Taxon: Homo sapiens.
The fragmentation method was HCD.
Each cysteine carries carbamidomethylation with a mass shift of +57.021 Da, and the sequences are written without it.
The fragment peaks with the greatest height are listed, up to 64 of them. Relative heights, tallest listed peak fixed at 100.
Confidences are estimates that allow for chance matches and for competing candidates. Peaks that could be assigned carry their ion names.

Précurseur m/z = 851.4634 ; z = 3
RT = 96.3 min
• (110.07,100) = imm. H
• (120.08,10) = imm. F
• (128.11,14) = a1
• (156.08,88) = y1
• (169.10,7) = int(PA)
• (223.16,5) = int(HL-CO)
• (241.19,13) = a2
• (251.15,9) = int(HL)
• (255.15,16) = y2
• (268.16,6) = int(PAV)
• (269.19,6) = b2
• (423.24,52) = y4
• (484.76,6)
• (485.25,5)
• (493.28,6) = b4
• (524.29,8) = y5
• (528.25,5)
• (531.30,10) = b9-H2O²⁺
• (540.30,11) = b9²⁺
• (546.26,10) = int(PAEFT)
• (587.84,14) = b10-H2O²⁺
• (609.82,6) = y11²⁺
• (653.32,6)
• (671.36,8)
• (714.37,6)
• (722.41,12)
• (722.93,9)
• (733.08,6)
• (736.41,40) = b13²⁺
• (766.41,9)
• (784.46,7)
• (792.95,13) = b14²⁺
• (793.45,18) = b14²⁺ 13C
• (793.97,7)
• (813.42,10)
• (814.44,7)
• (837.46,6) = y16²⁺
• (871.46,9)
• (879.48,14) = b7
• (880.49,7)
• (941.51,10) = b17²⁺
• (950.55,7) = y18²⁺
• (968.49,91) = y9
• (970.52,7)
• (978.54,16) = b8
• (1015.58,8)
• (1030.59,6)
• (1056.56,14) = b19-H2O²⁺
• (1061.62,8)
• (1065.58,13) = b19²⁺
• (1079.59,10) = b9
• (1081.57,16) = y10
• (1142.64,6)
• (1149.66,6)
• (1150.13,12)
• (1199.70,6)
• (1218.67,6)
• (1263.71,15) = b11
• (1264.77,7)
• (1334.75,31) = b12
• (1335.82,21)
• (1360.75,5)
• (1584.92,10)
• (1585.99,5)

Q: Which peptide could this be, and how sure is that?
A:
#1 (ac)-LLSHCLLVTLAAHLPAEFTPAVH, very high

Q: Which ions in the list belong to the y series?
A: y1, y2, y4, y5, y9, y10, y11, y16 and y18.